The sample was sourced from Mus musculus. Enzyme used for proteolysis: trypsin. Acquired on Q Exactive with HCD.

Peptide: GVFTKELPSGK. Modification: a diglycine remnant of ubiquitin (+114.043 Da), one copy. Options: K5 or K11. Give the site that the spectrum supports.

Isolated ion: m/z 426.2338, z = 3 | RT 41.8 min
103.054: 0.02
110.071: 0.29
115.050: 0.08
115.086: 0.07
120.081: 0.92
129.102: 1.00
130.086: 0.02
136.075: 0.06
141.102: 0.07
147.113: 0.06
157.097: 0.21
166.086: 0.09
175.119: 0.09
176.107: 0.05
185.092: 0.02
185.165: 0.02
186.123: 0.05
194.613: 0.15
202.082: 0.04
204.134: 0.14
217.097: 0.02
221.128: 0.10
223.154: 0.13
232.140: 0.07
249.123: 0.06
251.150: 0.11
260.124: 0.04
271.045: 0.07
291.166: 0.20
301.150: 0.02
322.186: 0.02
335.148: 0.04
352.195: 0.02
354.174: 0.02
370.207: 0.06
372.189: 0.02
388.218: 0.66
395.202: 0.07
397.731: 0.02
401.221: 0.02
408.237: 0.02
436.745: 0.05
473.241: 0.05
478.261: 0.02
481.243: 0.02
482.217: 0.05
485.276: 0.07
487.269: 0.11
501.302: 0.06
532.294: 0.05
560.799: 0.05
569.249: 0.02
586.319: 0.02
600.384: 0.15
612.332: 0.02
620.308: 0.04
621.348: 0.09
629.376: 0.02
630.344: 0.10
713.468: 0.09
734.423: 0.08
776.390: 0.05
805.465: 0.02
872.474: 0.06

The modification is on K5: GVFTK[+114.0429]ELPSGK. y4(2+) at 194.613, y2 at 204.134 and y3 at 291.166 can be matched with the modification on K5, but not with it on K11.

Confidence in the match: confident
Identified fragments: 120.081: imm(F), 129.102: a2, 130.086: y1-NH3, 147.113: y1, 157.097: b2, 185.092: internal PS, 186.123: y2-H2O, 194.613: y4(2+), 204.134: y2, 221.128: internal FT-CO, 249.123: internal FT, 291.166: y3, 354.174: internal K[+114.0429]E-H2O, 370.207: y4-H2O, 372.189: internal K[+114.0429]E, 388.218: y4, 436.745: y7(2+), 478.261: y8-H2O(2+), 487.269: y8(2+), 501.302: y5, 560.799: y9(2+), 586.319: internal TK[+114.0429]EL, 612.332: y6-H2O, 630.344: y6, 776.390: b6, 872.474: y7